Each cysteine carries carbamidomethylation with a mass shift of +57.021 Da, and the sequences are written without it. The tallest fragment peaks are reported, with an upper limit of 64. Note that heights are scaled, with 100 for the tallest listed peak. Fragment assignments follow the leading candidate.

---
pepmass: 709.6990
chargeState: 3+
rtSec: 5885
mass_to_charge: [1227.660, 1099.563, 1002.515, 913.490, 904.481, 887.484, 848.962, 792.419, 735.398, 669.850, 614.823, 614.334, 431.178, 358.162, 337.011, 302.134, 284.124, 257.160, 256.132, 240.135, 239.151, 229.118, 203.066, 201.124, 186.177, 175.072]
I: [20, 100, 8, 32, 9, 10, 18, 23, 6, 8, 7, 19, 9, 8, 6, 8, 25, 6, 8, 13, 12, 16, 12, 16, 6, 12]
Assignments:
* 887.484 = y7
* 1002.515 = y8
* 1099.563 = y9
* 1227.660 = y10
* 614.334 = y10(2+)
* 792.419 = y13(2+)
* 848.962 = y14(2+)
* 913.490 = y15(2+)
* 203.066 = b2
* 302.134 = b3
* 431.178 = b4
* 669.850 = y11-NH3(2+)
* 904.481 = y15-H2O(2+)
* 284.124 = b3-H2O
* 175.072 = a2
* 201.124 = internal VE-CO
* 229.118 = internal VE
* 257.160 = internal QK
* 358.162 = internal ELD
Rank 1: DSVELDIQKPDEELDLIR
How sure: very likely
Mods: none
Monoisotopic mass: 2126.0743 Da
Precursor mass error: +0.4 ppm
Bonds covered: 8 of 17
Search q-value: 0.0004
Protein: Apolipoprotein B-100 (BV898_00099, A0A1W0XEP6)
Species: Hypsibius exemplaris

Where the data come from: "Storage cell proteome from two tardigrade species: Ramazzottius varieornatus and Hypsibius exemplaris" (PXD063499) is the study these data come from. The study covers Ramazzottius varieornatus and Hypsibius exemplaris. The sample: material: storage cells; treatment: starved 48 h. Protease used: trypsin. These are HCD spectra acquired on Orbitrap Exploris 480.